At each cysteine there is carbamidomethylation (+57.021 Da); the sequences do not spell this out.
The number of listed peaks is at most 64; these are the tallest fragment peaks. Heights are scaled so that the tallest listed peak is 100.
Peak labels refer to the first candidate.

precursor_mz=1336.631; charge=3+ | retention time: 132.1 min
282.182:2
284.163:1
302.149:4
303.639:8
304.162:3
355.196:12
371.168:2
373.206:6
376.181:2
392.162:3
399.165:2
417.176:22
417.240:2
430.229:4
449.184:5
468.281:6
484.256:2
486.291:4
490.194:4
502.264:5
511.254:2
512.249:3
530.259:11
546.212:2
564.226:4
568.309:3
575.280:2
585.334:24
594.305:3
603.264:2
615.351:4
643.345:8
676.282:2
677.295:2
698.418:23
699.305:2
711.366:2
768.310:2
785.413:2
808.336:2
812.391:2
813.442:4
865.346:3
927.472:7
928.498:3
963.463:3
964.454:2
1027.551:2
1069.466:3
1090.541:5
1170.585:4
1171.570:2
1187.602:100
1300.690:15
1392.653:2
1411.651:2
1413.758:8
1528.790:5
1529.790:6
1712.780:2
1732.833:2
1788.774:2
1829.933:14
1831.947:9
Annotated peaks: internal LPA = 282.182; b3-H2O = 284.163; internal FGP = 302.149; y2 = 304.162; b4-H2O = 355.196; b4 = 373.206; internal PFM[Oxidation] = 392.162; internal PGFD = 417.176; y3 = 417.240; internal GPFM[Oxidation] = 449.184; b5-H2O = 468.281; b5 = 486.291; internal PYND = 490.194; internal PGFDI = 530.259; internal PTSYD = 564.226; y5-NH3 = 568.309; y5 = 585.334; y10++ = 594.305; internal PGFDII = 643.345; y6 = 698.418; y7 = 813.442; y8 = 927.472; b10 = 963.463; y9 = 1090.541; y10-NH3 = 1170.585; y10 = 1187.602; y11 = 1300.690; b14 = 1411.651; y12 = 1413.758; y13 = 1528.790; y13 M+1 = 1529.790; b17-H2O = 1712.780; y16 = 1829.933
Proposed sequence: TLSAISSSTDPTSYDGFGPFM[Oxidation]PGFDIIPYNDLPALER
How sure: very likely
Molecular formula: C181H267N41O60S | Calculated mass: 4006.8823 Da | Share of listed intensity explained: 80% | Cleavages seen: 16 of 36 | From protein: Ornithine aminotransferase, mitochondrial (OAT, P04181) | Position in protein: 181-217 | Measured neutral mass: 4006.871 Da

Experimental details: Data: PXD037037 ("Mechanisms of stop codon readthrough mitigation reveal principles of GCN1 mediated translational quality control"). Organisms in this study: Caenorhabditis elegans and Homo sapiens. Digested with trypsin. How were the spectra acquired? On Q Exactive HF, using HCD.